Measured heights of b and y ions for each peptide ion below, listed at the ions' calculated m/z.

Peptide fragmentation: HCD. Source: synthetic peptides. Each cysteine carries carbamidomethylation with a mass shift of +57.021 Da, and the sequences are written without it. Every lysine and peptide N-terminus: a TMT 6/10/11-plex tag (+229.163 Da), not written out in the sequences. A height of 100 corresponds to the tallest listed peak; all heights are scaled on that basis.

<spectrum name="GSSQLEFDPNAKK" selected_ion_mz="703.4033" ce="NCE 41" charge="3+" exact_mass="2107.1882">
<mz_array>287.192 367.270 374.224 376.276 402.789 459.810 461.256 508.337 565.850 589.314 639.385 702.398 703.906 733.534 804.571 831.441 918.614 978.509 1015.666 1093.536 1130.693</mz_array>
<intensity_array>6 2 9 22 6 5 12 100 2 33 1 15 2 4 3 17 2 4 9 25 1</intensity_array>
<ann>"b1" "y2^2" "b2" "y1" "y3^2" "y4^2" "b3" "y5^2" "y6^2" "b4" "y7^2" "b5" "y8^2" "y2" "y3" "b6" "y4" "b7" "y5" "b8" "y6"</ann>
</spectrum>

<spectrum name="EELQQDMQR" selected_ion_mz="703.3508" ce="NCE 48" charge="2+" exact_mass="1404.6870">
<mz_array>175.119 303.178 359.213 434.218 488.255 549.245 601.339 677.304 729.398 805.362 857.457 918.446 972.484 1047.489</mz_array>
<intensity_array>75 10 52 65 100 5 42 3 20 2 3 5 11 2</intensity_array>
<ann>"y1" "y2" "b1" "y3" "b2" "y4" "b3" "y5" "b4" "y6" "b5" "y7" "b6" "y8"</ann>
</spectrum>

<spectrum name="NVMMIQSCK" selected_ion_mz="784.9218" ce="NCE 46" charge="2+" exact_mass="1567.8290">
<mz_array>344.213 376.276 443.282 536.306 574.322 623.338 705.363 751.397 818.447 864.481</mz_array>
<intensity_array>100 16 63 6 66 9 25 5 6 3</intensity_array>
<ann>"b1" "y1" "b2" "y2" "b3" "y3" "b4" "y4" "b5" "y5"</ann>
</spectrum>

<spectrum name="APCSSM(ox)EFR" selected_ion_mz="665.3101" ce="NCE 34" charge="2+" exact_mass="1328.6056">
<mz_array>175.119 301.207 322.187 451.230 515.210 558.291 645.323 732.355 879.390 1008.433 1029.413 1155.501</mz_array>
<intensity_array>35 100 76 3 10 5 7 7 4 14 28 4</intensity_array>
<ann>"y1" "b1" "y2" "y3" "y8^2" "b3" "b4" "b5" "b6" "b7" "y8" "b8"</ann>
</spectrum>

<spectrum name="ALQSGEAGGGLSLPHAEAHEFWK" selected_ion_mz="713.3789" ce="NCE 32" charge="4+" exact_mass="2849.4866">
<mz_array>301.207 376.276 414.291 461.905 488.266 494.256 542.350 562.355 623.825 629.382 636.670 655.678 679.357 686.403 692.354 714.697 740.880 741.378 797.422 815.446 838.452 840.938 886.483 897.480 925.991 943.505 954.502 975.525 983.013 1000.526 1018.531 1046.562 1057.548 1170.632 1175.605 1246.642 1257.664 1370.748 1480.753</mz_array>
<intensity_array>3 29 10 3 3 13 24 18 11 15 6 6 10 26 18 3 100 68 18 44 73 37 16 11 11 11 21 10 29 5 15 8 23 5 6 8 5 3 6</intensity_array>
<ann>"b1" "y1" "b2" "y9^3" "y5^2" "y10^3" "b3" "y2" "y8^2" "b4" "y15^3" "y16^3" "y17^3" "b5" "y9^2" "b20^3" "y10^2" "y19^3" "y11^2" "b6" "b16^2" "y12^2" "b7" "y13^2" "y14^2" "b8" "y15^2" "y5" "y16^2" "b9" "y17^2" "y6" "b10" "b11" "y7" "y8" "b12" "b13" "y10"</ann>
</spectrum>

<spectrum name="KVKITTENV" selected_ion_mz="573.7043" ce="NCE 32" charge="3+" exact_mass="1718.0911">
<mz_array>118.086 232.129 294.218 343.752 361.172 462.219 522.381 578.923 587.428 629.447 679.971 744.492 801.513 1033.609 1132.677</mz_array>
<intensity_array>17 46 12 12 8 8 38 50 4 38 33 100 71 4 4</intensity_array>
<ann>"y1" "y2" "b1^2" "b2^2" "y3" "y4" "b3^2" "b4^2" "b1" "b5^2" "b6^2" "b7^2" "b8^2" "y7" "y8"</ann>
</spectrum>